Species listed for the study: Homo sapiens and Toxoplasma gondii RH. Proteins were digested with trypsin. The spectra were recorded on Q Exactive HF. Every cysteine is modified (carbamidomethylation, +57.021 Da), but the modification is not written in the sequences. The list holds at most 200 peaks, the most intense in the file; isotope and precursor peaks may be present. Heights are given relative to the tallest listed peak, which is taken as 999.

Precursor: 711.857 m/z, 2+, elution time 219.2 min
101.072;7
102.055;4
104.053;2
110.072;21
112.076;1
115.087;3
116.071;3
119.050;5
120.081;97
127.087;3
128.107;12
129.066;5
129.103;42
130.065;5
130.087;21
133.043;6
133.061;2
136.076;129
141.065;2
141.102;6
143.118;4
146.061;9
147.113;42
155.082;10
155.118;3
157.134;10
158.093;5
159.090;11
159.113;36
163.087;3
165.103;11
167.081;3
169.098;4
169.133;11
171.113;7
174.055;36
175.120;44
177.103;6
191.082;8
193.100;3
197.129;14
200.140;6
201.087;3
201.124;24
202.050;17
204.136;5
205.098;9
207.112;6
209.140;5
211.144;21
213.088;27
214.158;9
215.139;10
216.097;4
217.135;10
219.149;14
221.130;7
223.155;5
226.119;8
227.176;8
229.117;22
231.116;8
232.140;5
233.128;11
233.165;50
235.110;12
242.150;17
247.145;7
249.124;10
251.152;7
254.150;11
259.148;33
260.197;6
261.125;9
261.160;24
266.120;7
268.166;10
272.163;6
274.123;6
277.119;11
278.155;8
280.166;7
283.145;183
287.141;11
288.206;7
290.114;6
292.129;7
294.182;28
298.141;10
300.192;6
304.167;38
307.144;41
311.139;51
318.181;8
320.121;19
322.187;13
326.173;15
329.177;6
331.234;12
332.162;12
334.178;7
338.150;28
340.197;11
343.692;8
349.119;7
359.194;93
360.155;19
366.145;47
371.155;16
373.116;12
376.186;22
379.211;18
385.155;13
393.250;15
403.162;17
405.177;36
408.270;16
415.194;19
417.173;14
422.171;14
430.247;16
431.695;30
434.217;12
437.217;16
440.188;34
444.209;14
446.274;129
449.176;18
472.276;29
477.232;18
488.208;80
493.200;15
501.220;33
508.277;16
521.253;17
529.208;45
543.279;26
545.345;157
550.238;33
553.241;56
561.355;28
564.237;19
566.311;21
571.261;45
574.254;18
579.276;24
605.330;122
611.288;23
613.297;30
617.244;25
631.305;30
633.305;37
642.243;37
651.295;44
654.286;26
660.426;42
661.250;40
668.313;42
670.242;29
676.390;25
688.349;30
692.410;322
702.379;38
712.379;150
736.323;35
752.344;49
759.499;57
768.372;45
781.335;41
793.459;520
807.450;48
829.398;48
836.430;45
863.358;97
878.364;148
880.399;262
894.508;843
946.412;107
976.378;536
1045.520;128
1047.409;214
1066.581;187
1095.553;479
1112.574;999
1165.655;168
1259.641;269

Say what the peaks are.
175.120,y1
446.274,y4
545.345,y5
692.410,y6
793.459,y7
894.508,y8
1112.574,y9
1259.641,y10
311.139,b2
529.208,b3
878.364,b6
158.093,y1-NH3
1095.553,y9-NH3
283.145,a2
501.220,a3
201.124,SL internal
219.149,FV-CO internal
221.130,TF-CO internal
231.116,TF-H2O internal
247.145,FV internal
249.124,TF internal
254.150,SLA-H2O internal
272.163,SLA internal
300.192,VSL internal
334.178,FVS internal
338.150,FW(+31.99)-CO internal
366.145,FW(+31.99) internal
120.081,imm F
136.076,imm Y
159.090,imm W

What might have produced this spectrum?
YFW(+31.99)TTFVSLAR
Confidence: probable

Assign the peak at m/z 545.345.
The ion at m/z 545.345 is y5, corresponding to the last 5 residues (VSLAR), charge 1+.

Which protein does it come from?
Guanylate binding protein, putative (BN1205_106310, B6KR20, Toxoplasma gondii), residues 1038 to 1048.